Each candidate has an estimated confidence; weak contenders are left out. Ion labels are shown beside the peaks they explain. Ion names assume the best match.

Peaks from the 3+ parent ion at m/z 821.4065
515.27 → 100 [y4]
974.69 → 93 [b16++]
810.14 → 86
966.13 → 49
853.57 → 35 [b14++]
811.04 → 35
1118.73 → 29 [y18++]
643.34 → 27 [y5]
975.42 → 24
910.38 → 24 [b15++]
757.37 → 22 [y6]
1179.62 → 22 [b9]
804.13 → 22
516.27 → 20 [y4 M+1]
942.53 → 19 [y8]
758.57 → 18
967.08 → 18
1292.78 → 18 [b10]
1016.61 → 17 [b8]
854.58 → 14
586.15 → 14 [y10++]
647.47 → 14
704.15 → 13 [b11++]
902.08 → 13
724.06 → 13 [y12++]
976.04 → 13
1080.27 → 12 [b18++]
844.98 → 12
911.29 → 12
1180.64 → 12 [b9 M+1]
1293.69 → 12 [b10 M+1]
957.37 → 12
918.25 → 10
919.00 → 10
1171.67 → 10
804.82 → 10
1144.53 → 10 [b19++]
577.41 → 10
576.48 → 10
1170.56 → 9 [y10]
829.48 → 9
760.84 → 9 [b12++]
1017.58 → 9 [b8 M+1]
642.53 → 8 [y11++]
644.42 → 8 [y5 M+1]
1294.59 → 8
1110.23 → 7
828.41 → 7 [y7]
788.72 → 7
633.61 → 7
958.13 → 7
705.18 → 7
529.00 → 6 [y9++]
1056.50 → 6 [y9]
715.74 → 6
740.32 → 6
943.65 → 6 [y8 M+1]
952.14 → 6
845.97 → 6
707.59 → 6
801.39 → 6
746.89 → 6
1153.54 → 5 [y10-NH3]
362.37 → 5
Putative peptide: LIDFLREEYINNNANQPNER
Probability correct: 99%
PTMs: none | Theoretical neutral mass: 2461.1986 Da | Precursor error: -0.4 ppm | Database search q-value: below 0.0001 | Observed mass: 2461.198 Da | Residues whose order the peaks leave open: D3-E8, P17-N18

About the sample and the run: Species in the dataset: Bathymodiolus thermophilus and Bathymodiolus azoricus. The sample: material: gill tissue. The protein sample was treated with trypsin for digestion. Low-resolution MS/MS; allow 0.5 m/z on fragment masses.